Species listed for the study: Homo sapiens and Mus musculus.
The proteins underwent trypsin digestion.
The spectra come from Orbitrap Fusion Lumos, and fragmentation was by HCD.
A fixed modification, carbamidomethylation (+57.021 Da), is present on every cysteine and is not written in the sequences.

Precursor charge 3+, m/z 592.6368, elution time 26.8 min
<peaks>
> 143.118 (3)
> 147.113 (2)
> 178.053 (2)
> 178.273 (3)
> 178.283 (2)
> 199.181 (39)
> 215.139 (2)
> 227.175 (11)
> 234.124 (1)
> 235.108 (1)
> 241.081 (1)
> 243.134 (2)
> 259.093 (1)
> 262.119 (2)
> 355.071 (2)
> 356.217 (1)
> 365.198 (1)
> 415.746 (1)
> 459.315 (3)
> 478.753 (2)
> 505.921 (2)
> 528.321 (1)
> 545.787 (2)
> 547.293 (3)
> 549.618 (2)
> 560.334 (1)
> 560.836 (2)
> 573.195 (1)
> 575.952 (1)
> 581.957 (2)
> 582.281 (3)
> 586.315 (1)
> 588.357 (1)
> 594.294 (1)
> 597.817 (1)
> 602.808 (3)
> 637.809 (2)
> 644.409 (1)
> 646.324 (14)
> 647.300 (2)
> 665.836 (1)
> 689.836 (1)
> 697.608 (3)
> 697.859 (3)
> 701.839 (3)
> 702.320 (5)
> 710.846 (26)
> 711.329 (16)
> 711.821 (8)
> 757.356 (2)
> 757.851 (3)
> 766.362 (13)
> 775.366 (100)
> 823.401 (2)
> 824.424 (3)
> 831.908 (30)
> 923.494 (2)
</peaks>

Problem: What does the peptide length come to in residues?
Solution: The peptide is 14 residues long.

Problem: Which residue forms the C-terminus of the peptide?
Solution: K, that is, lysine.

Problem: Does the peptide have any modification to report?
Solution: No, nothing to report.

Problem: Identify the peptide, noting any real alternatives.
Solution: LLEESNMELEERRK [confident]

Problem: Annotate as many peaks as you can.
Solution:
ion	m/z
y1+	147.113
y3+	459.315
y4+	588.357
y6++	415.746
y8++	545.787
y9++	602.808
y10++	646.324
y11++	710.846
y12++	775.366
y13++	831.908
b2+	227.175
b3+	356.217
y9-NH3++	594.294
y10-NH3++	637.809
y11-H2O++	701.839
y12-H2O++	766.362
y13-NH3++	823.401
a2+	199.181
int. LE-CO	215.139
int. EE-H2O	241.081
int. LE	243.134
int. EE	259.093

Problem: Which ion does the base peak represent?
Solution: At m/z 775.366 the ion is y12++, which denotes the last 12 residues (EESNMELEERRK), charge 2+.

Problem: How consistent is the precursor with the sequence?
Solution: Expected m/z 592.6367; deviation +0.1 ppm.

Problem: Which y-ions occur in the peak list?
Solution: y1, y3, y4, y6, y8, y9, y10, y11, y12 and y13.

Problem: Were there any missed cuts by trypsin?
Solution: Cleavage did not occur after R12 and R13; the total is 2.